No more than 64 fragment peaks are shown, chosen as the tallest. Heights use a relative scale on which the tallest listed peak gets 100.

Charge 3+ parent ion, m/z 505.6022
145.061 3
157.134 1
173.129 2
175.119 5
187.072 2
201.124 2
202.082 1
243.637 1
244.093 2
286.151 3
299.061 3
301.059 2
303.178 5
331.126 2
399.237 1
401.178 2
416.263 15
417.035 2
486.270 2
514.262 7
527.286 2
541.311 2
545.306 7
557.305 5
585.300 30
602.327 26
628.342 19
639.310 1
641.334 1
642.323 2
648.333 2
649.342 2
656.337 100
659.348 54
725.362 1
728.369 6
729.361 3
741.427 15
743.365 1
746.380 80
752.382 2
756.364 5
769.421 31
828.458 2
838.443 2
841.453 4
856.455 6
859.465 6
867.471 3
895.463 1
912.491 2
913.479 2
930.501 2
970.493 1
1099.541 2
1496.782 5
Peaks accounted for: 656.337 is b6; 746.380 is y7; 659.348 is y6; 769.421 is b7; 585.300 is b5; 602.327 is y5; 628.342 is a6; 416.263 is y3; 741.427 is a7; 514.262 is b4; 545.306 is y4; 856.455 is b8; 859.465 is y8; 728.369 is y7-H2O; 303.178 is y2; 175.119 is y1; 557.305 is a5; 841.453 is y8-H2O; 286.151 is y2-NH3; 729.361 is y7-NH3; 145.061 is internal SG; 401.178 is b3; 331.126 is internal SGGE; 913.479 is b9; 642.323 is y6-NH3; 1099.541 is b11; 187.072 is internal GE; 486.270 is a4; 828.458 is a8; 930.501 is y9; 912.491 is y9-H2O; 838.443 is b8-H2O; 201.124 is internal LS; 173.129 is internal LS-CO; 244.093 is internal GGE; 639.310 is b6-NH3; 970.493 is b10; 399.237 is y3-NH3; 641.334 is y6-H2O; 895.463 is b9-H2O; 202.082 is internal SGG
Peptide candidates:
  DREIAALSGGELQR - secure, 99%
Modified residues: none; Monoisotopic mass: 1513.7849 Da; Precursor mass error: -0.1 ppm; Intensity explained: 93%; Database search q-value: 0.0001; Residues the ladder does not order: D1-E3

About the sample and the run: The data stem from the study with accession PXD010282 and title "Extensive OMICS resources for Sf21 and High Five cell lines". The study covers Spodoptera frugiperda and Trichoplusia ni. Recorded for this sample: strain: High Five; material: cells; extract: tryptic peptides, high pH reversed-phase prefractionated; method: MaxQuant Andromeda peak list, HCD FTMS. Digestion enzyme: trypsin. Multiply charged fragments may be listed at their singly charged m/z, since the data were charge-deconvoluted.